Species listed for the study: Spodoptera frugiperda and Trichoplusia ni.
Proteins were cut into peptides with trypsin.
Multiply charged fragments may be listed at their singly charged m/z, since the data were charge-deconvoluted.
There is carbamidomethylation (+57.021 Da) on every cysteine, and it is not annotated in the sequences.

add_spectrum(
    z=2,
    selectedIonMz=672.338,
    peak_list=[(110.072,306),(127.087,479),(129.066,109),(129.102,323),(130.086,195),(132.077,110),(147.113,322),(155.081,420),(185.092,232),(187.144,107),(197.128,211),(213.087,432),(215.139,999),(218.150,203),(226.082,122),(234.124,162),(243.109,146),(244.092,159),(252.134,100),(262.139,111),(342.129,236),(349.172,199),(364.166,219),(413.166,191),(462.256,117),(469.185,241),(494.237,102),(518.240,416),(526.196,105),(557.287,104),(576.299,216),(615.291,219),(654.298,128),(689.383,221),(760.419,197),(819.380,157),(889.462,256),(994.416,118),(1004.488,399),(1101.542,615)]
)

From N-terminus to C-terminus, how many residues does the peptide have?
12 residues.

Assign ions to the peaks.
215.139 [a2]; 1101.542 [y10]; 213.087 [int(PD)]; 1004.488 [y9]; 129.102 [y1-H2O]; 147.113 [y1]; 889.462 [y8]; 342.129 [int(PDE)]; 185.092 [int(PD-CO)]; 689.383 [y6]; 576.299 [y5]; 349.172 [y3]; 760.419 [y7]; 130.086 [y1-NH3]; 413.166 [int(PDEA)]; 462.256 [y4]; 262.139 [y2]; 494.237 [y9-NH3^2]

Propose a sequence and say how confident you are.
EIPDEALNLSDK
Confidence: 99%

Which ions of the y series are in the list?
y1, y2, y3, y4, y5, y6, y7, y8, y9 and y10.

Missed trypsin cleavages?
Count: 0.